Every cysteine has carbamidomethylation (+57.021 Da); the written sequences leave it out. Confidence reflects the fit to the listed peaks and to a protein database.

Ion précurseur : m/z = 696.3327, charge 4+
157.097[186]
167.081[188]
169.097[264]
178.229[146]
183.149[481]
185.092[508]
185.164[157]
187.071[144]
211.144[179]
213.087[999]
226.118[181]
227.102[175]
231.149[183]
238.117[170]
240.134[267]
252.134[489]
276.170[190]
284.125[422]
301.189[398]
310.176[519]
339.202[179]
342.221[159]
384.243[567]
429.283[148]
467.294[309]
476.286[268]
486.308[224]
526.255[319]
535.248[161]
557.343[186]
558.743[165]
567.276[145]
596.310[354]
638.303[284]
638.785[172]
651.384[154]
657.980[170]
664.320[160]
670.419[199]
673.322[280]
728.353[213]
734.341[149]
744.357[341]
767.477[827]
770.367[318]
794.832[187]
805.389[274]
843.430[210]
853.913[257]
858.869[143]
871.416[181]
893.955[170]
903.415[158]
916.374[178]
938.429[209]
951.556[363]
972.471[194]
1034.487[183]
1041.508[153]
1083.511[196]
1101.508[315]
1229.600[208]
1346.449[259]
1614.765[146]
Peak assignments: y7 767.48; y7++ 384.24; y3 301.19; y9 951.56; y9++ 476.29; b4 486.31; y6 670.42; b2 276.17; y5 557.34; int. PIQ 339.20; b17++ 916.37; b10++ 558.74; int. PSPIQK 651.38; y4 429.28; b16++ 858.87
Likeliest peptide: KFPIPGHS[Phospho]GDLGDGEEDPSPIQKPGK - highly likely, 90%
Formula: C119H185N32O43P
Matched intensity: 25%
Bonds covered: 10 of 25
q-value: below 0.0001
Source protein: Glutamate receptor-interacting protein 1 (Grip1, Q925T6)
Residues whose order the peaks leave open: K1-F2, P3-I4, P5-D10, L11-E16, P18-S19, P24-K26

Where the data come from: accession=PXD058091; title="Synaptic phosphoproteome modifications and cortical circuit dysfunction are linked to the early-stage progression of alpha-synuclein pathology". This one is from Mus musculus. Conditions of this sample: strain: C57; material: sensorimotor cortex homogenate; treatment: alpha-synuclein preformed fibrils; time: 3 months post-injection; extract: phosphopeptide enrichment (PolyMAC). The digest was prepared with trypsin. MS/MS on Orbitrap Fusion Lumos, fragmentation by HCD.